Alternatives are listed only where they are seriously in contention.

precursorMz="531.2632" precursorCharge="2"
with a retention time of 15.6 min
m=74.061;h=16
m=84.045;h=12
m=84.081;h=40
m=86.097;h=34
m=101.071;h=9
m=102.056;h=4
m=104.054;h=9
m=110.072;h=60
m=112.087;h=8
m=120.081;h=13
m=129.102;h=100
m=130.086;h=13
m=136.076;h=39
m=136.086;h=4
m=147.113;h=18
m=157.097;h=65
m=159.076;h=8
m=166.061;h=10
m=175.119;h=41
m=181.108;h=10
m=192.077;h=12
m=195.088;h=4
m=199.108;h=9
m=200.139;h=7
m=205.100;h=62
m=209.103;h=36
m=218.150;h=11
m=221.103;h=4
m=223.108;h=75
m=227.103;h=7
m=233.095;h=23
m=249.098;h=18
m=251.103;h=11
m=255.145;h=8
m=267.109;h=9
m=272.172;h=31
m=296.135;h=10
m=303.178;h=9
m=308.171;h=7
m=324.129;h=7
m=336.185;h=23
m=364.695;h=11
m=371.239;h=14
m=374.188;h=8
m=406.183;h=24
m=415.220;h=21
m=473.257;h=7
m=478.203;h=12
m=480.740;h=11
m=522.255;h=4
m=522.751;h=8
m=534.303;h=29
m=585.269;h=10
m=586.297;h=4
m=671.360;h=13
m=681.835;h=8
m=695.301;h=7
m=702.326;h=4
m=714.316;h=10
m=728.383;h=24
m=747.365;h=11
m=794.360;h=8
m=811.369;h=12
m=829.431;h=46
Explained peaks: 175.119 [y1], 272.172 [y2], 371.239 [y3], 534.303 [y4], 671.360 [y5], 336.185 [y5 2+], 728.383 [y6], 364.695 [y6 2+], 829.431 [y7], 415.220 [y7 2+], 480.740 [y8 2+], 233.095 [b2], 255.145 [y2-NH3], 74.061 [a1], 205.100 [a2], 522.255 [parent-H2O 2+], 522.751 [parent-NH3 2+], 159.076 [internal TG], 195.088 [internal GH], 296.135 [internal TGH], 104.054 [M immonium], 110.072 [H immonium], 112.087 [R-NH3 immonium], 136.076 [Y immonium]
Best candidate: TMTGHYVPR (confidence 0.99)
Theoretical neutral mass: 1060.5124 Da; Mass error: -0.5 ppm; Backbone bonds with an ion: 8 of 8; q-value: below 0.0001; Source protein: Isoleucine--tRNA ligase (ileS, Q1CZ22); Residues: 80-88; Protein's organism: Myxococcus xanthus; Neutral mass: 1060.512 Da; Order taken from the database: none

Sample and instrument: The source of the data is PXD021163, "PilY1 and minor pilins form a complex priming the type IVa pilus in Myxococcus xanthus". The sample originates from Myxococcus xanthus DK 1622. Sample conditions: strain: DK1622 derivative. For digestion, trypsin was used. Acquisition instrument: Q Exactive.